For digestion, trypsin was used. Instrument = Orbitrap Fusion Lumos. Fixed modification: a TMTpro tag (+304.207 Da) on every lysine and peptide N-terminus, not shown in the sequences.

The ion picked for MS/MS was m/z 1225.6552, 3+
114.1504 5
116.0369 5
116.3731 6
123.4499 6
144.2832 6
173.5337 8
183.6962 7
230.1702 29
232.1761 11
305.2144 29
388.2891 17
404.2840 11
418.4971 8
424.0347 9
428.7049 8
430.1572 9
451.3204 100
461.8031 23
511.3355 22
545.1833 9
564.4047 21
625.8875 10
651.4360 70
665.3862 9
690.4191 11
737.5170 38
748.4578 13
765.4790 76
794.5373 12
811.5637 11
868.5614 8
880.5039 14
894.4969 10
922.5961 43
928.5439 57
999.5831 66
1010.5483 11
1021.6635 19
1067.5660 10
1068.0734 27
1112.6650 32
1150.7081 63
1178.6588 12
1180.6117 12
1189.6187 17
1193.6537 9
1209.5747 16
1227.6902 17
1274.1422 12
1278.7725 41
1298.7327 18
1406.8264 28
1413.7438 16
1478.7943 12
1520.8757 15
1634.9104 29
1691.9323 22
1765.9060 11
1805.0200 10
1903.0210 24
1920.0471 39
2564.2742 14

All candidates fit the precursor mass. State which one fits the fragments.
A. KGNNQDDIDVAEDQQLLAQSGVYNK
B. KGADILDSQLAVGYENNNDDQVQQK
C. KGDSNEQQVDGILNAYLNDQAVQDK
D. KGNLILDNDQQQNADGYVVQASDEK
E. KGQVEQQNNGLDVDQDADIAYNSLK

E

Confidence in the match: firm, 99%
What each peak is: 305.2144 tag ion, 430.1572 int(DQDA), 451.3204 y1+, 461.8031 b3++, 511.3355 b4++, 564.4047 y2+, 651.4360 y3+, 737.5170 b1+, 748.4578 y4-NH3+, 765.4790 y4+, 794.5373 b2+, 894.4969 b11-NH3++, 922.5961 b3+, 928.5439 y5+, 999.5831 y6+, 1021.6635 b4+, 1067.5660 b14++, 1112.6650 y7+, 1150.7081 b5+, 1180.6117 b16-NH3++, 1227.6902 y8+, 1278.7725 b6+, 1298.7327 y9+, 1406.8264 b7+, 1413.7438 y10+, 1520.8757 b8+, 1634.9104 b9+, 1691.9323 b10+, 1805.0200 b11+, 1903.0210 b12-NH3+, 1920.0471 b12+